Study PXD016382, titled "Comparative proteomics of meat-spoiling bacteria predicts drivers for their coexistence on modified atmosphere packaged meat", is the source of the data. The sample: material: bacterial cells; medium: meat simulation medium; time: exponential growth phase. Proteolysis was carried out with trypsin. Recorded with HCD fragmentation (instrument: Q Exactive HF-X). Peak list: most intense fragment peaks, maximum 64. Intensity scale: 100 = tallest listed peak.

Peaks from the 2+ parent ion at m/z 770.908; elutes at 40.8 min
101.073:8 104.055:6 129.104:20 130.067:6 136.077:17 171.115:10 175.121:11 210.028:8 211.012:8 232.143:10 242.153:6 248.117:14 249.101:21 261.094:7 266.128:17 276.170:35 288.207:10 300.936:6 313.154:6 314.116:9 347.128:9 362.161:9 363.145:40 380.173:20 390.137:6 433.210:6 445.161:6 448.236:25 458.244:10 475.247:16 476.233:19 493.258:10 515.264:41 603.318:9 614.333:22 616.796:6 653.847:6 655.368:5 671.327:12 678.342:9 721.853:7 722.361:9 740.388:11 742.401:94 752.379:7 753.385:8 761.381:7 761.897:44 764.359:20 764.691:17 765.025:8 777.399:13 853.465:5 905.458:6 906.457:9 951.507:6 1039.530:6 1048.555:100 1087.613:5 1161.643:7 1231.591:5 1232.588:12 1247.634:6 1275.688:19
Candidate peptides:
1) QHNIPGLYQVDTR (0.99)
Modified residues: none | Theoretical neutral mass: 1539.7794 Da | Matched intensity: 46% | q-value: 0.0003 | Neutral mass: 1539.801 Da | Stretches of unproven order: Q1-H2, G6-D11
Peaks accounted for:
101.073 8 a1+
104.055 6 ?
129.104 20 ?
130.067 6 ?
136.077 17 immonium Y
171.115 10 GL internal
175.121 11 y1+
210.028 8 ?
211.012 8 ?
232.143 10 ?
242.153 6 ?
248.117 14 b2-H2O+
249.101 21 b2-NH3+
261.094 7 ?
266.128 17 b2+
276.170 35 y2+
288.207 10 ?
300.936 6 ?
313.154 6 ?
314.116 9 ?
347.128 9 ?
362.161 9 b3-H2O+
363.145 40 b3-NH3+
380.173 20 b3+
390.137 6 ?
433.210 6 ?
445.161 6 ?
448.236 25 ?
458.244 10 ?
475.247 16 b4-H2O+
476.233 19 b4-NH3+
493.258 10 b4+
515.264 41 ?
603.318 9 ?
614.333 22 ?
616.796 6 ?
653.847 6 ?
655.368 5 ?
671.327 12 ?
678.342 9 ?
721.853 7 ?
722.361 9 ?
740.388 11 ?
742.401 94 ?
752.379 7 ?
753.385 8 ?
761.381 7 ?
761.897 44 precursor-H2O++
764.359 20 ?
764.691 17 ?
765.025 8 ?
777.399 13 ?
853.465 5 ?
905.458 6 ?
906.457 9 b8-NH3+
951.507 6 y8+
1039.530 6 ?
1048.555 100 y9+
1087.613 5 ?
1161.643 7 y10+
1231.591 5 ?
1232.588 12 ?
1247.634 6 b11-H2O+
1275.688 19 y11+
Apparently also in the isolation window: QWM[Oxidation]EEVKEPNDQYVGPEGR/3 at m/z 769.70, with y2+ = 232.143, y4+ = 458.244, y5+ = 515.264, y6+ = 614.333, y7+ = 777.399, y8+ = 905.458, y11+ = 1231.591